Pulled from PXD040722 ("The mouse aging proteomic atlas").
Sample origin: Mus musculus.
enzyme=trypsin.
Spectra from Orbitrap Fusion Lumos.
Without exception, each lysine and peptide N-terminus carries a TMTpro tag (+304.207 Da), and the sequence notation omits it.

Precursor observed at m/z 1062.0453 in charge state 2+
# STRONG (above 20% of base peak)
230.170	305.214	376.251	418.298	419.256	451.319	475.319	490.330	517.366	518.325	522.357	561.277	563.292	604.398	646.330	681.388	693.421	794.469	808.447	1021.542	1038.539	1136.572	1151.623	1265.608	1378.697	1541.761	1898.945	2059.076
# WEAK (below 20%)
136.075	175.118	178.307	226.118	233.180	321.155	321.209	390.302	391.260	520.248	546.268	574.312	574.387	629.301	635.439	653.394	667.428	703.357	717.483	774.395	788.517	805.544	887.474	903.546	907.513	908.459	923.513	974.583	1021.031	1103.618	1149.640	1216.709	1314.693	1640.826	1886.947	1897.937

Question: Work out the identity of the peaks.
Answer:
175.118  y1
563.292  y4
419.256  b1
518.325  b2
681.388  b3
794.469  b4
923.513  b5
1038.539  b6
1151.623  b7
1314.693  b8
321.155  y2-NH3
546.268  y4-NH3
646.330  y5-CH4SO
908.459  y7-CH4SO
1021.542  y8-CH4SO
1136.572  y9-CH4SO
1265.608  y10-CH4SO
1378.697  y11-CH4SO
1541.761  y12-CH4SO
1640.826  b11-NH3
391.260  a1
490.330  a2
653.394  a3
136.075  immonium Y
305.214  cleaved tag

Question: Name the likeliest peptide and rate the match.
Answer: NVYLEDIYVM[Oxidation]PQYR (prob. 99%)

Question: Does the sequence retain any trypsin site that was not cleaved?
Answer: It has none.